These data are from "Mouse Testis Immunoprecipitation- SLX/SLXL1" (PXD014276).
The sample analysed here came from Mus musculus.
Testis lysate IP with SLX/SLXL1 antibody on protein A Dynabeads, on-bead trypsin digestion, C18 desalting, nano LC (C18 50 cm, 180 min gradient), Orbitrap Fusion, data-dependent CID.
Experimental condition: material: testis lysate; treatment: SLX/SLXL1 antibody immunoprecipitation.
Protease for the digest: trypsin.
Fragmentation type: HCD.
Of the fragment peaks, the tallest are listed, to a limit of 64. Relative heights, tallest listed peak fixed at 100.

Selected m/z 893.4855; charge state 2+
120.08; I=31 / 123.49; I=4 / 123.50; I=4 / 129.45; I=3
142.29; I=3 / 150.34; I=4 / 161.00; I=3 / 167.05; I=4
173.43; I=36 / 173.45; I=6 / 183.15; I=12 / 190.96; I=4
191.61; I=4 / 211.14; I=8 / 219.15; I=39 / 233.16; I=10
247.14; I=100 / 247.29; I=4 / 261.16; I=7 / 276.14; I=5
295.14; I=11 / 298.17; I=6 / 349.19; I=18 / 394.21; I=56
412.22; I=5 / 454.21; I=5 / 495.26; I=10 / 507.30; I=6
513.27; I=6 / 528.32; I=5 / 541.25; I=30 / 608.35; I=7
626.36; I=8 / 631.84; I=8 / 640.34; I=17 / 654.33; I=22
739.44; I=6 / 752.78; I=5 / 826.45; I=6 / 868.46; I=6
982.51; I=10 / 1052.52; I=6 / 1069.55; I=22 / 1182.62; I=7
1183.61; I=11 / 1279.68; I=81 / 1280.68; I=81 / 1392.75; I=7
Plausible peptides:
1. VFFLPLSNTILSC(+57.02)FK (99%)
Formula: C86H132N18O21S
Theoretical neutral mass: 1784.9535 Da
Source protein: TBC1 domain family member 31 (Tbc1d31, Q6NXY1)
Precursor neutral mass: 1784.956 Da
Fragment assignments:
120.08; I=31 imm(F) / 123.49; I=4 ? / 123.50; I=4 ? / 129.45; I=3 ?
142.29; I=3 ? / 150.34; I=4 ? / 161.00; I=3 ? / 167.05; I=4 ?
173.43; I=36 ? / 173.45; I=6 ? / 183.15; I=12 internal LP-CO / 190.96; I=4 ?
191.61; I=4 ? / 211.14; I=8 internal LP / 219.15; I=39 a2 / 233.16; I=10 internal FL-CO
247.14; I=100 b2 / 247.29; I=4 ? / 261.16; I=7 internal FL / 276.14; I=5 ?
295.14; I=11 internal FF / 298.17; I=6 internal PLS / 349.19; I=18 ? / 394.21; I=56 b3
412.22; I=5 internal PLSN / 454.21; I=5 y3 / 495.26; I=10 ? / 507.30; I=6 b4
513.27; I=6 internal PLSNT / 528.32; I=5 ? / 541.25; I=30 y4 / 608.35; I=7 ?
626.36; I=8 ? / 631.84; I=8 ? / 640.34; I=17 y11++ / 654.33; I=22 y5
739.44; I=6 ? / 752.78; I=5 ? / 826.45; I=6 ? / 868.46; I=6 y7
982.51; I=10 y8 / 1052.52; I=6 y9-NH3 / 1069.55; I=22 y9 / 1182.62; I=7 y10
1183.61; I=11 ? / 1279.68; I=81 y11 / 1280.68; I=81 y11 isotope / 1392.75; I=7 y12